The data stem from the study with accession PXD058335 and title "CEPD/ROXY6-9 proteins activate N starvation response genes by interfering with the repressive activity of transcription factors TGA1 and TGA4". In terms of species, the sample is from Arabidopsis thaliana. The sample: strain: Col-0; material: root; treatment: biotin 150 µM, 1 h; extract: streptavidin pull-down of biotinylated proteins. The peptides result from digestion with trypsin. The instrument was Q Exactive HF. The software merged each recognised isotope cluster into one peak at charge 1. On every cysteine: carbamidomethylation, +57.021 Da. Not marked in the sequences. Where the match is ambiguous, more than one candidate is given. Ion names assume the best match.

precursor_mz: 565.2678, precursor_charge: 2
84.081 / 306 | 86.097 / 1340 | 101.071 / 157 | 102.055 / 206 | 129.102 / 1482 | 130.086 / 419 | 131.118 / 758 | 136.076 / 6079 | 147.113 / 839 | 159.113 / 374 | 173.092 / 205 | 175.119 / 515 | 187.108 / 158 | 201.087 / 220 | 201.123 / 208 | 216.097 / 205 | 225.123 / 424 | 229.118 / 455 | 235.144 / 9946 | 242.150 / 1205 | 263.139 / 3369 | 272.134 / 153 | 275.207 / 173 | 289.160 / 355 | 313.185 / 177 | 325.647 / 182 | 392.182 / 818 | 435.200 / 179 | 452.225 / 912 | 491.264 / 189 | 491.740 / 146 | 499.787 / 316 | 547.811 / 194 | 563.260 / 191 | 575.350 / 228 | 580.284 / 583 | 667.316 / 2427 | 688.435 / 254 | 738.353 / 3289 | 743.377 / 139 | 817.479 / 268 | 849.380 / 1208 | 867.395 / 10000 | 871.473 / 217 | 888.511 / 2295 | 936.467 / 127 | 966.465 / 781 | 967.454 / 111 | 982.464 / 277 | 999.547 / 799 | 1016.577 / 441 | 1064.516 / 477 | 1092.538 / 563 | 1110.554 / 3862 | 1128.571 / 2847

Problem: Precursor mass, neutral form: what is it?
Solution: With 1.00728 as the proton mass, (m/z − 1.00728) × 2 = 1128.521 Da.

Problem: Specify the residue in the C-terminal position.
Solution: Residue: arginine (R).

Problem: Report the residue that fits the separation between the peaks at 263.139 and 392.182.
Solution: The gap equals 129.043 and corresponds to glutamate (E), which has a residue mass of 129.043.

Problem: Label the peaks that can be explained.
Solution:
  101.071 imm(Q)
  102.055 imm(E)
  136.076 imm(Y)
  173.092 internal-EA-CO
  175.119 y1
  201.087 internal-EA
  201.123 internal-VE-CO
  216.097 internal-SQ
  229.118 internal-VE
  235.144 a2
  263.139 b2
  272.134 y2-NH3
  289.160 y2
  325.647 y5-NH3++
  392.182 b3
  435.200 y3-NH3
  452.225 y3
  563.260 y4-NH3
  580.284 y4
  667.316 y5
  738.353 y6
  849.380 y7-H2O
  867.395 y7
  966.465 y8

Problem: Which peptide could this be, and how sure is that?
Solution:
* YVEASQYNR [99%]